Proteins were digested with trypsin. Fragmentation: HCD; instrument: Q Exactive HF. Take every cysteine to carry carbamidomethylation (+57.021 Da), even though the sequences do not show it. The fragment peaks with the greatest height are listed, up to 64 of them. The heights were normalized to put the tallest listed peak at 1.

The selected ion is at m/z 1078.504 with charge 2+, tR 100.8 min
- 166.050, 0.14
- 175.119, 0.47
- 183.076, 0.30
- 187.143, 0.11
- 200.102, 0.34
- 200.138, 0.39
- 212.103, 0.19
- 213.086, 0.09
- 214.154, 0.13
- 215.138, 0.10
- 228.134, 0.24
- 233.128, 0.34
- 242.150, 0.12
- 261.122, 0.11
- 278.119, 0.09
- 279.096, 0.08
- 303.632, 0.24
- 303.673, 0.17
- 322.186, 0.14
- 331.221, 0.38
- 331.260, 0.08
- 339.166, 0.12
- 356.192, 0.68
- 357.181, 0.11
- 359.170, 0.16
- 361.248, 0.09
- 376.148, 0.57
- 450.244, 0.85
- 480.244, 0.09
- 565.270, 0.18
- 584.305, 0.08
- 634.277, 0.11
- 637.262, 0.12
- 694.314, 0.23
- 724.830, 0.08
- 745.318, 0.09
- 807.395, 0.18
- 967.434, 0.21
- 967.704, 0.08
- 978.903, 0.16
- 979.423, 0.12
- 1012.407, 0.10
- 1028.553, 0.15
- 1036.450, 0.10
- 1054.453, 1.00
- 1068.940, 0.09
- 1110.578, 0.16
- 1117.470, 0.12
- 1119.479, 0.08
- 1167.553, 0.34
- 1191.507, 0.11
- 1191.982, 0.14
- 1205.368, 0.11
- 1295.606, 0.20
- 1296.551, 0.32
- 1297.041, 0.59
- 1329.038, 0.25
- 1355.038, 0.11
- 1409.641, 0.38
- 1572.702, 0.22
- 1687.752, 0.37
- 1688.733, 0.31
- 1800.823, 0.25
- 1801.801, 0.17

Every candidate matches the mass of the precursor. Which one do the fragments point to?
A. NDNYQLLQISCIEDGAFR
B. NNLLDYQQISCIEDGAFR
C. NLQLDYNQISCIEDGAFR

NLQLDYNQISCIEDGAFR (C).

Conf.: 99%
Fragment assignments: 175.119 -> y1; 200.138 -> a2; 214.154 -> int LQ-CO; 228.134 -> b2; 242.150 -> int LQ; 279.096 -> int DY; 322.186 -> y2; 339.166 -> b3-NH3; 356.192 -> b3; 450.244 -> y4; 565.270 -> y5; 584.305 -> b5; 694.314 -> y6; 807.395 -> y7; 967.434 -> y8; 1036.450 -> y9-H2O; 1054.453 -> y9; 1167.553 -> y10; 1295.606 -> y11; 1409.641 -> y12; 1572.702 -> y13; 1687.752 -> y14; 1688.733 -> b14-H2O; 1800.823 -> y15